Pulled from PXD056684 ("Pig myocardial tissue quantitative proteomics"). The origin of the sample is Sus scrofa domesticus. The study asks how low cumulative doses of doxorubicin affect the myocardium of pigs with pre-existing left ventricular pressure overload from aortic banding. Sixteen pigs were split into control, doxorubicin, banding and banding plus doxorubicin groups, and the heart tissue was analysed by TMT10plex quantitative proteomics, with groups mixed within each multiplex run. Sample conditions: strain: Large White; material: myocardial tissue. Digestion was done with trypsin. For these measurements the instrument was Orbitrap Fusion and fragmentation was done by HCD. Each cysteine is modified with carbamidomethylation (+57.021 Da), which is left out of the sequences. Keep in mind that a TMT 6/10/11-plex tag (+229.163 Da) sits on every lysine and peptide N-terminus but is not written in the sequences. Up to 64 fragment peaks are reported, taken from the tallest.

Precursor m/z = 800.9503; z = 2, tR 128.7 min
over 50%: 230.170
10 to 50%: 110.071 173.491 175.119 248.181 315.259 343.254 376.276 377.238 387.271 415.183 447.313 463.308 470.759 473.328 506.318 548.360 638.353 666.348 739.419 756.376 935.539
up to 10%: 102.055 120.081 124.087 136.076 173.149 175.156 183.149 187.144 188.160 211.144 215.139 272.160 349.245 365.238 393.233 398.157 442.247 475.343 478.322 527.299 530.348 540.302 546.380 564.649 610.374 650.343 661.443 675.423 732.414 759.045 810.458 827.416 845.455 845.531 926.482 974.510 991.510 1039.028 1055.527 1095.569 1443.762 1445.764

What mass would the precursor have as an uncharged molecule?
Neutral mass: 1599.886 Da; formula: (m/z − 1.00728) × 2.

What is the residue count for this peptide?
The peptide is 10 residues long.

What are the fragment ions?
376.276 y(1)+ +K | 475.343 y(2)+ +V | 546.380 y(3)+ +A | 675.423 y(4)+ +E | 845.531 y(6)+ +AV | 377.238 b(1)+ +F | 540.302 b(2)+ +Y | 756.376 b(4)+ +TD | 827.416 b(5)+ +A | 926.482 b(6)+ +V | 1055.527 b(7)+ +E | 349.245 a(1)+ | 102.055 imm E | 120.081 imm F | 136.076 imm Y | 230.170 intact tag

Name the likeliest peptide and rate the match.
  FYTDAVEAVK [very strong, 99%]

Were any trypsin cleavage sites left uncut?
It has none.

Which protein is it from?
Succinyl-CoA:3-ketoacid coenzyme A transferase 1, mitochondrial (OXCT1, Q29551), residues 42 to 51; the same sequence is also encoded elsewhere (other genes: 12).

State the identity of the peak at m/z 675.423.
m/z 675.423 is due to y(4)+, that is, the last 4 residues (EAVK), charge 1+.